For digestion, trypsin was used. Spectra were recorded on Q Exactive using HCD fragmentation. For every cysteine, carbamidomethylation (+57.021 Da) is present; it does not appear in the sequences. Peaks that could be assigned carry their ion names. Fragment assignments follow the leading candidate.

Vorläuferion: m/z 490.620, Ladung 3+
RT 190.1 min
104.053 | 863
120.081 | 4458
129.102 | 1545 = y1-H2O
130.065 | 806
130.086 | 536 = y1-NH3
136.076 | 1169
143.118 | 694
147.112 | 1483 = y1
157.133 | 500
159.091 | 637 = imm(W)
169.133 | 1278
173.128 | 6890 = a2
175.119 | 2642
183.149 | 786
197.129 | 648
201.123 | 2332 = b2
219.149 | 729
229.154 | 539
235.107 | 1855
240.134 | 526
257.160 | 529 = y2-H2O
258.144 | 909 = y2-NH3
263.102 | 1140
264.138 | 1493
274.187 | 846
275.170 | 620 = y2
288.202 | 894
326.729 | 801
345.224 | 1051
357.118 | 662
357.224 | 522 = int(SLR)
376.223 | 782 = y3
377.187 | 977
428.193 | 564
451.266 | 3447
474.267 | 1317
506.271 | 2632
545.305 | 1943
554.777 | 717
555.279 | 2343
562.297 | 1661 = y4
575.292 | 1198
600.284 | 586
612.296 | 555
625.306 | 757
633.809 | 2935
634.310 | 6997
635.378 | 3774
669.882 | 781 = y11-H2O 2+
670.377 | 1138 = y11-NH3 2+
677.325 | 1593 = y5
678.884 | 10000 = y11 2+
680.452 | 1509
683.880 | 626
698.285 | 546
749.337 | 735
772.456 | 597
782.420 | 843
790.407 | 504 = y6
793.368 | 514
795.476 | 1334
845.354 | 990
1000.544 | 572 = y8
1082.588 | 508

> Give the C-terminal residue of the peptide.
K, lysine.

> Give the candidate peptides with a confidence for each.
LSLRPLLDWTQK 99%